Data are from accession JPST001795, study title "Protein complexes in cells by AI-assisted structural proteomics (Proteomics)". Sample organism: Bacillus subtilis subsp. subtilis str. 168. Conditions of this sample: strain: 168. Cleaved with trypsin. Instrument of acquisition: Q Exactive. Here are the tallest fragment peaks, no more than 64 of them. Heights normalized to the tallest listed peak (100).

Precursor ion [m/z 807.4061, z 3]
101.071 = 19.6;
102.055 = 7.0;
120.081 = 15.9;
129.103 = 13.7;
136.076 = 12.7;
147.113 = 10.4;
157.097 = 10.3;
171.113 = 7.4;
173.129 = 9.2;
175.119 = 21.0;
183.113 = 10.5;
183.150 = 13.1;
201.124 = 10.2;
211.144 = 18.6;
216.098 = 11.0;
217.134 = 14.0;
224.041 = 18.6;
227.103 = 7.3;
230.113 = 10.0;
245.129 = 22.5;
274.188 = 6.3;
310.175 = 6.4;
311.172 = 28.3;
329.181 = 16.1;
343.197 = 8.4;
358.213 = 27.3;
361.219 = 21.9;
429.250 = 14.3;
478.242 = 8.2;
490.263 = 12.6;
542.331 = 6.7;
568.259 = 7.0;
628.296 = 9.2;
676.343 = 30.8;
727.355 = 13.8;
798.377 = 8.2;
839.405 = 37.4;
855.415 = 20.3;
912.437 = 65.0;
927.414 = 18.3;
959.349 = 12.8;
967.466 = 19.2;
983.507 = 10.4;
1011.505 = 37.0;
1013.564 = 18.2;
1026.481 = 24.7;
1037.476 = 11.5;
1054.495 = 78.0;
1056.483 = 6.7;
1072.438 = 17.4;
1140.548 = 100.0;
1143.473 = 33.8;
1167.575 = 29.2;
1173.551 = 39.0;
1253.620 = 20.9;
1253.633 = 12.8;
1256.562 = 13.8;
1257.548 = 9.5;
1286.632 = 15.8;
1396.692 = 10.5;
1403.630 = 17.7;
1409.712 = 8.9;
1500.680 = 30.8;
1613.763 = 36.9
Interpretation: RPEMNVQGVELLSQYWESVR (prob. 99%)
Modifications: none | Chemical formula: C106H166N30O33S | Mass error: +0.4 ppm | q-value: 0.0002 | Organism: Bacillus subtilis | Measured neutral mass: 2419.196 Da
Fragment matches:
101.071 = 19.6 [imm. Q];
102.055 = 7.0 [imm. E];
120.081 = 15.9 [n/a];
129.103 = 13.7 [internal-GV-CO];
136.076 = 12.7 [imm. Y];
147.113 = 10.4 [n/a];
157.097 = 10.3 [internal-GV];
171.113 = 7.4 [n/a];
173.129 = 9.2 [internal-LS-CO];
175.119 = 21.0 [y1];
183.113 = 10.5 [internal-LS-H2O];
183.150 = 13.1 [n/a];
201.124 = 10.2 [internal-LS];
211.144 = 18.6 [n/a];
216.098 = 11.0 [internal-SQ];
217.134 = 14.0 [n/a];
224.041 = 18.6 [n/a];
227.103 = 7.3 [internal-PE];
230.113 = 10.0 [n/a];
245.129 = 22.5 [n/a];
274.188 = 6.3 [y2];
310.175 = 6.4 [n/a];
311.172 = 28.3 [internal-LSQ-H2O];
329.181 = 16.1 [internal-LSQ];
343.197 = 8.4 [n/a];
358.213 = 27.3 [n/a];
361.219 = 21.9 [y3];
429.250 = 14.3 [n/a];
478.242 = 8.2 [n/a];
490.263 = 12.6 [y4];
542.331 = 6.7 [n/a];
568.259 = 7.0 [n/a];
628.296 = 9.2 [n/a];
676.343 = 30.8 [y5];
727.355 = 13.8 [b6];
798.377 = 8.2 [n/a];
839.405 = 37.4 [y6];
855.415 = 20.3 [b7];
912.437 = 65.0 [b8];
927.414 = 18.3 [n/a];
959.349 = 12.8 [n/a];
967.466 = 19.2 [y7];
983.507 = 10.4 [a9];
1011.505 = 37.0 [b9];
1013.564 = 18.2 [n/a];
1026.481 = 24.7 [n/a];
1037.476 = 11.5 [y8-NH3];
1054.495 = 78.0 [y8];
1056.483 = 6.7 [n/a];
1072.438 = 17.4 [n/a];
1140.548 = 100.0 [b10];
1143.473 = 33.8 [n/a];
1167.575 = 29.2 [y9];
1173.551 = 39.0 [n/a];
1253.620 = 20.9 [n/a];
1253.633 = 12.8 [b11];
1256.562 = 13.8 [n/a];
1257.548 = 9.5 [n/a];
1286.632 = 15.8 [n/a];
1396.692 = 10.5 [n/a];
1403.630 = 17.7 [n/a];
1409.712 = 8.9 [y11];
1500.680 = 30.8 [n/a];
1613.763 = 36.9 [n/a]